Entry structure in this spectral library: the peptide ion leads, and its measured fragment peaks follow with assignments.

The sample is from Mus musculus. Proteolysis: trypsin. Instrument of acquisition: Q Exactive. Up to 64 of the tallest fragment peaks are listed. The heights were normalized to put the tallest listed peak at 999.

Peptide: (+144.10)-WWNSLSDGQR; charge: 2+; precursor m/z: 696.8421
360.199 ... 999 "y3+"
362.252 ... 521
1248.570 ... 510
145.108 ... 483 "intact tag"
1062.496 ... 438 "y9+"
345.225 ... 433
291.215 ... 419
232.141 ... 398
175.119 ... 306 "y1+"
331.188 ... 276 "b1+"
458.310 ... 246
934.497 ... 245
876.417 ... 235 "y8+"
491.295 ... 229
620.338 ... 215
820.454 ... 193
572.353 ... 190
1247.697 ... 150
430.315 ... 149
762.374 ... 148 "y7+"
733.421 ... 131
1047.581 ... 127
204.146 ... 125
317.231 ... 120
473.284 ... 120
659.385 ... 106
602.327 ... 87
641.374 ... 87
326.146 ... 78
562.258 ... 76 "y5+"
859.391 ... 71 "y8-NH3+"
675.343 ... 69 "y6+"
631.312 ... 67 "b3+"
158.092 ... 64 "y1-NH3+"
917.475 ... 64
718.343 ... 64 "b4+"
676.291 ... 64
486.305 ... 64
136.076 ... 62
303.194 ... 61 "a1+"
700.333 ... 60 "b4-H2O+"
325.162 ... 59
159.092 ... 57 "imm W"
373.220 ... 56
1160.664 ... 56
1231.551 ... 55
315.166 ... 54 "int NSL"
506.310 ... 53
1030.556 ... 52
1045.475 ... 51 "y9-NH3+"
343.172 ... 49 "y3-NH3+"
201.123 ... 48
274.151 ... 47
687.893 ... 47
228.183 ... 47
186.087 ... 45
297.155 ... 44 "int NSL-H2O"
901.521 ... 44
327.215 ... 44
145.114 ... 43
475.226 ... 41 "y4+"
545.231 ... 41 "y5-NH3+"
202.082 ... 39
344.242 ... 39
Probability: 0.99

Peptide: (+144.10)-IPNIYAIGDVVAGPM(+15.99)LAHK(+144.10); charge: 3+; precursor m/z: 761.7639
291.215 ... 999 "y1+"
816.474 ... 551 "b6+"
428.274 ... 532 "y2+"
430.242 ... 518
582.374 ... 460 "b4+"
145.108 ... 416 "intact tag"
136.076 ... 392 "imm Y"
212.103 ... 355 "int PN"
325.187 ... 330 "int PNI"
849.507 ... 285 "y7-CH4SO+"
1101.607 ... 268 "b9+"
745.438 ... 262 "b5+"
920.545 ... 261 "y8-CH4SO+"
499.310 ... 257 "y3+"
976.414 ... 218
258.193 ... 210 "b1+"
373.221 ... 204
792.485 ... 202 "y6-CH4SO+"
120.081 ... 196
559.288 ... 192 "int PNIYA"
110.071 ... 174 "imm H"
404.300 ... 157
612.396 ... 153 "y4+"
469.289 ... 144 "b3+"
913.505 ... 140 "y7+"
465.280 ... 131
408.740 ... 127
286.139 ... 124 "int IGD"
984.542 ... 120 "y8+"
554.379 ... 116 "a4+"
175.119 ... 115
929.559 ... 114 "b7+"
1019.614 ... 113 "y9-CH4SO+"
476.299 ... 107
362.251 ... 105
1047.622 ... 105
592.358 ... 103
378.247 ... 101
425.257 ... 100 "y7-CH4SO++"
428.746 ... 100 "y6++"
669.342 ... 99
228.182 ... 98
844.421 ... 94
533.317 ... 91
169.097 ... 89
488.250 ... 88 "int PNIY"
531.294 ... 88
230.198 ... 87 "a1+"
457.256 ... 86 "y7++"
226.119 ... 85 "int AGP"
357.177 ... 83 "int AIGD"
486.305 ... 82
159.092 ... 80
181.097 ... 80
292.178 ... 77
598.406 ... 75
668.843 ... 75
163.119 ... 75
677.847 ... 74
172.061 ... 74
627.322 ... 74
616.354 ... 73
472.325 ... 73
388.268 ... 72
Probability: 0.99